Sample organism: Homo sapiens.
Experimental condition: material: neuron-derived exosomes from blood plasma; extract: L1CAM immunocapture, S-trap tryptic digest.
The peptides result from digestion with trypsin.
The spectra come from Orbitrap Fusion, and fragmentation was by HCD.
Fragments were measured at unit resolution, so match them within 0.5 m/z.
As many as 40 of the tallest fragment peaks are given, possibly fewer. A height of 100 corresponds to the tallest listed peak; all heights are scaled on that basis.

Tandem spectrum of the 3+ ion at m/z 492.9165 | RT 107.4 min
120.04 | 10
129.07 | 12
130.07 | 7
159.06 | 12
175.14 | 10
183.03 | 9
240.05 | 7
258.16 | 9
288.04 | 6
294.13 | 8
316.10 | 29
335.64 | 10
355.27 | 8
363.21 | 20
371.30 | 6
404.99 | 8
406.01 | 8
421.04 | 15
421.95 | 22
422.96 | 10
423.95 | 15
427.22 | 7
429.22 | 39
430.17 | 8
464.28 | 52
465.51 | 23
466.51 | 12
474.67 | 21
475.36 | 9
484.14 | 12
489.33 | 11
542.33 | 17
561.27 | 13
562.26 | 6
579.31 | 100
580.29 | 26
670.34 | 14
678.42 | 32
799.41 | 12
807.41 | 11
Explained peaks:
120.04 → y1
807.41 → y8
316.10 → b2
429.22 → b3
542.33 → b4
670.34 → b5
288.04 → a2
430.17 → b3 isotope
Interpretation: WELLQQVNTSTGT
Match confidence: confident, 99%
PTMs: none
Calculated mass: 1475.7256 Da
Measured neutral mass: 1475.728 Da
Peptide ends: one end was not made by the enzyme
Residues whose order the peaks leave open: W1-E2, Q6-G12